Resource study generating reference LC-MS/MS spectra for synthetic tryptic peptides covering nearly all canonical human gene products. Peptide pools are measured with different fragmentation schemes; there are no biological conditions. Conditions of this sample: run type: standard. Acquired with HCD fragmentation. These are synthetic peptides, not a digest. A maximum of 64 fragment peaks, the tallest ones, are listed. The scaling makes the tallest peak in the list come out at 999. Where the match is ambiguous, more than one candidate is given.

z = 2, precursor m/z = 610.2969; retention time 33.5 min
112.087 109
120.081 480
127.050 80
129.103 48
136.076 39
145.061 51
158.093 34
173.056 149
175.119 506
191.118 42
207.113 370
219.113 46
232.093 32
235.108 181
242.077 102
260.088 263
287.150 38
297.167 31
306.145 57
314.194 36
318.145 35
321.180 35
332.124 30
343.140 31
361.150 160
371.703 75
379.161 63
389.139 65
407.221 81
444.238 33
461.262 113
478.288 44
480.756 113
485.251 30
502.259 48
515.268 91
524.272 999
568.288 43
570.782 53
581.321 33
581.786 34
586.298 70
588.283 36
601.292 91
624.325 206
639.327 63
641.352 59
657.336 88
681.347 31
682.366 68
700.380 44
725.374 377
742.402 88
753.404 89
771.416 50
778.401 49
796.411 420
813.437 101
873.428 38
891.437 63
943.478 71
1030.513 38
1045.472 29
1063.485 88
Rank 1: GDSFATYFRR - very strong
Theoretical neutral mass: 1218.5782 Da
Precursor mass error: +0.9 ppm
Precursor neutral mass: 1218.579 Da
Order not fixed by the main ion series: F8-R9
Identified fragments: 112.087: Imm-R-NH3, 120.081: Imm-F, 136.076: Imm-Y, 145.061: a2, 158.093: y1-NH3, 173.056: b2, 175.119: y1, 191.118: int(FA-CO), 207.113: int(SF-CO), 219.113: int(FA), 232.093: a3, 235.108: int(SF), 242.077: b3-H2O, 260.088: b3, 306.145: int(SFA), 314.194: y2-NH3, 371.703: y5++, 407.221: y6++, 461.262: y3-NH3, 478.288: y3, 480.756: y7++, 515.268: y8-H2O++, 524.272: y8++, 568.288: int(TYFR), 581.786: y9++, 601.292: prec-H2O++, 624.325: y4-NH3, 641.352: y4, 725.374: y5-NH3, 742.402: y5, 796.411: y6-NH3, 813.437: y6, 943.478: y7-NH3, 1030.513: y8-NH3, 1045.472: b9